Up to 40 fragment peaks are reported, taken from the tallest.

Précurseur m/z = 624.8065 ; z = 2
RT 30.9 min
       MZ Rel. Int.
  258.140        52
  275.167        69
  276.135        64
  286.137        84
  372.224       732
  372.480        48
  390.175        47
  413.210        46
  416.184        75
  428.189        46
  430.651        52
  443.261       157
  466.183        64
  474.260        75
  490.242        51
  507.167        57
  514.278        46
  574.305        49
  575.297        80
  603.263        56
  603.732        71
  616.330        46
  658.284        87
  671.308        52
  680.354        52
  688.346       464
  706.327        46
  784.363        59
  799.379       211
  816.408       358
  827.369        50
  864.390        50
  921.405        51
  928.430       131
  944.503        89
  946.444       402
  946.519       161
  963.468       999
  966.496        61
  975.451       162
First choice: DAVFQNMAPGAK (prob. 0.99)
Theoretical neutral mass: 1247.5969 Da | Mass error: +1.3 ppm | Share of listed intensity explained: 69% | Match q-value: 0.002 | Protein match: YceI/cytochrome b561 periplasmic protein (CCNA_03502, A0A0H3CF39) | Protein positions: 178-189 | Taxon: Caulobacter vibrioides
Fragment matches: 258.140: a3+; 275.167: y3+; 276.135: FQ internal; 286.137: b3+; 372.224: y4+; 390.175: FQN internal; 443.261: y5+; 574.305: y6+; 658.284: b6-NH3+; 671.308: y7-NH3+; 688.346: y7+; 799.379: y8-NH3+; 816.408: y8+; 946.444: y9-NH3+; 963.468: y9+

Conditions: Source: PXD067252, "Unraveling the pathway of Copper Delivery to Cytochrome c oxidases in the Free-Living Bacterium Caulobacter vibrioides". Sample species: Caulobacter vibrioides NA1000. The sample: strain: NA1000; material: whole cells. Proteins were digested with trypsin. The measurements were made on timsTOF Pro.